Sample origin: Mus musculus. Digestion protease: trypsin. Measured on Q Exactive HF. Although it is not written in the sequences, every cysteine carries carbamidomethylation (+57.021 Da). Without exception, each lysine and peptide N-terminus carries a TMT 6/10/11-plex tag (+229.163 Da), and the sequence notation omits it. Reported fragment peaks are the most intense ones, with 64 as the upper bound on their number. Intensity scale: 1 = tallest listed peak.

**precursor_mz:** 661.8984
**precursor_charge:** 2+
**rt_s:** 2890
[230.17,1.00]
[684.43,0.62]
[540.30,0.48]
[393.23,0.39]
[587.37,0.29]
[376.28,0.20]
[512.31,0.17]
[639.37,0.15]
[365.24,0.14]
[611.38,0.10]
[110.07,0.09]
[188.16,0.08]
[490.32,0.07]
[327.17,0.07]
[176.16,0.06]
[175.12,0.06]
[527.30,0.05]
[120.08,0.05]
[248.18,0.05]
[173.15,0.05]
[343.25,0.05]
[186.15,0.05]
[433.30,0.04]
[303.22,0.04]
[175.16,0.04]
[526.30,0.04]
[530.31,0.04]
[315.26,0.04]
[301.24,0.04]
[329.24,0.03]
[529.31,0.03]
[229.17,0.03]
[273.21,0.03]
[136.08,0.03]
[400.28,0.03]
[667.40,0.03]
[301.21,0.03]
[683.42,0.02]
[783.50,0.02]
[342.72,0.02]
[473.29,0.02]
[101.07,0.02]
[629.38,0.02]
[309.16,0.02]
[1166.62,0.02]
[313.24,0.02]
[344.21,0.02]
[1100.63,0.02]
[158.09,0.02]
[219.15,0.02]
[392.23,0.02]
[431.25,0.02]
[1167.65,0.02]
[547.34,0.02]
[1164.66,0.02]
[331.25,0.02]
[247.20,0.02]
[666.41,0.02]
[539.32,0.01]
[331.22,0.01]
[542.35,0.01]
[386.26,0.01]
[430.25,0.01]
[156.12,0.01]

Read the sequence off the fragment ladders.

With m/z 661.8984 and charge 2+, the precursor has a neutral mass of 1321.782 Da.

We read the y series from the C-terminus, starting from water plus a proton (19.018):
y1 376.28: +357.26 = K(+229.16)
y2 490.32: +114.04 = N
y3 587.37: +97.05 = P
y4 684.43: +97.06 = P
y5 783.50: +99.07 = V
Between the last y ion and the whole peptide (MH+): 539.29 = a gap (could be F + Y, after taking off the terminal +229.16, in either order)

Here is the b series, read from the N-terminus and starting from a proton (1.007):
b1 393.23: +392.22 = Y with the terminal +229.16
b2 540.30: +147.07 = F
b3 639.37: +99.07 = V

The sequence assigned to this spectrum is YFVPPNK, and its computed mass is 1321.780 Da.

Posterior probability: 0.99
Assignments:
y1 376.28
y2 490.32
y3 587.37
y4 684.43
y4²⁺ 342.72
y5 783.50
b1 393.23
b2 540.30
b3 639.37
y2-NH3 473.29
y4-H2O 666.41
y4-NH3 667.40
a1 365.24
a2 512.31
a3 611.38
internal PPN 309.16
immonium F 120.08
immonium Y 136.08
tag ion 230.17